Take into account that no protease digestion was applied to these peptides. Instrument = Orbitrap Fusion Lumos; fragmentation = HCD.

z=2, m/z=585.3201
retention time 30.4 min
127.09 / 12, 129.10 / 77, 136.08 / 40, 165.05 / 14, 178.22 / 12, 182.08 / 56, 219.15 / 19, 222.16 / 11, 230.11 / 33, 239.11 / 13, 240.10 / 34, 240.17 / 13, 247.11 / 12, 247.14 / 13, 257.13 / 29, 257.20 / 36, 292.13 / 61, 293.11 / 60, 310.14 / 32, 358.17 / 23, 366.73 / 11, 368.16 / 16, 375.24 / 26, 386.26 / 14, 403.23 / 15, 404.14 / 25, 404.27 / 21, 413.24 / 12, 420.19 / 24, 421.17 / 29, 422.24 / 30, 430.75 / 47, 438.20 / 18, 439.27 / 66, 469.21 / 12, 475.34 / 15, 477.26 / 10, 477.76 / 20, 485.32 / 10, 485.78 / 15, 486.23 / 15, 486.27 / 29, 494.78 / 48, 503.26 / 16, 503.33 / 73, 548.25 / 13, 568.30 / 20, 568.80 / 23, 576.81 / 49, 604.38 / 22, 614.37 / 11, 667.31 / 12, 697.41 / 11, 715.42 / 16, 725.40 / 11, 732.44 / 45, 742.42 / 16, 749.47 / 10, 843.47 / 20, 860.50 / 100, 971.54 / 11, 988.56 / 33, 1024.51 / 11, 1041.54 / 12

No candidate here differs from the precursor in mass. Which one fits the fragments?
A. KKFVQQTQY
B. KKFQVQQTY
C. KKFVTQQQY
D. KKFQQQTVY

C, which is KKFVTQQQY. The b and y ions that match come to 11 for A, 6 for B, 15 for C and 6 for D.

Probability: 0.99
Ions assigned:
136.08,immonium Y
182.08,y1
219.15,int FV-CO
230.11,int TQ
240.17,b2-NH3
247.14,int FV
257.13,int QQ
257.20,b2
292.13,y2-H2O
293.11,y2-NH3
310.14,y2
358.17,int TQQ
366.73,b6++
375.24,int KFV
386.26,b3-H2O
404.27,b3
420.19,y3-H2O
421.17,y3-NH3
422.24,b7-NH3++
430.75,b7++
438.20,y3
475.34,a4
485.32,b4-H2O
485.78,b8-H2O++
486.23,int TQQQ
486.27,b8-NH3++
494.78,b8++
503.33,b4
548.25,y4-H2O
576.81,parent-NH3++
604.38,b5
667.31,y5
715.42,b6-NH3
732.44,b6
843.47,b7-NH3
860.50,b7
971.54,b8-NH3
988.56,b8
1024.51,y8-NH3
1041.54,y8